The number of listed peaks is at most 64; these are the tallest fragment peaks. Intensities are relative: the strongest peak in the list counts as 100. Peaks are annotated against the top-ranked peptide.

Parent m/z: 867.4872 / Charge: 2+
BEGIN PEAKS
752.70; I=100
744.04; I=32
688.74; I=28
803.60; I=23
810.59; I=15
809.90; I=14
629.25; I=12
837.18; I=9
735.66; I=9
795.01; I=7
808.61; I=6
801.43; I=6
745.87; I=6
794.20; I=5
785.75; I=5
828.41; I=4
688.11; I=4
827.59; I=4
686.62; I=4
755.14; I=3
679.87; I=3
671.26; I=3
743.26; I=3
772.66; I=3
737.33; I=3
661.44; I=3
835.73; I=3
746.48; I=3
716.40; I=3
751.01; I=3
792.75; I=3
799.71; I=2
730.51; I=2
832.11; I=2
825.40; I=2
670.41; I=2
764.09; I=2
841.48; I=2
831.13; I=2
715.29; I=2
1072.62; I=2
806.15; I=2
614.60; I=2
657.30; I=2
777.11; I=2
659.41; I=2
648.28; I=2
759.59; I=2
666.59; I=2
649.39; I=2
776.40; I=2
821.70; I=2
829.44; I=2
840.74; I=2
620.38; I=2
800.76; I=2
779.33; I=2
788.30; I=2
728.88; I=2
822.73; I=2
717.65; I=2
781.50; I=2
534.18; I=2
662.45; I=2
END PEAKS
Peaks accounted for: y12^2+ (752.70) | y13^2+ (809.90) | b12^2+ (744.04) | y7-H2O (827.59)
Proposed peptide: DDFRQAREKVLKTK (very high, 99%)
PTMs: none | Molecular formula: C75H128N24O23 | Monoisotopic mass: 1732.9584 Da | Explained intensity: 38% | Bond coverage: 3 of 13 | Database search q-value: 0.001 | Protein match: 26S proteasome regulatory subunit 4 homolog (mts2, P36612) | Residues: 424-437 | Species: Schizosaccharomyces pombe | Neutral mass: 1732.960 Da | Order not fixed by the main ion series: F3-K12, T13-K14

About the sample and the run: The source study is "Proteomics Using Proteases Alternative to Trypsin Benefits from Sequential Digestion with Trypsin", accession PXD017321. The biological source of the sample is Schizosaccharomyces pombe OY26. The instrument was LTQ Orbitrap Elite, and the fragmentation method was CID. Fragment m/z values are accurate only to about 0.5.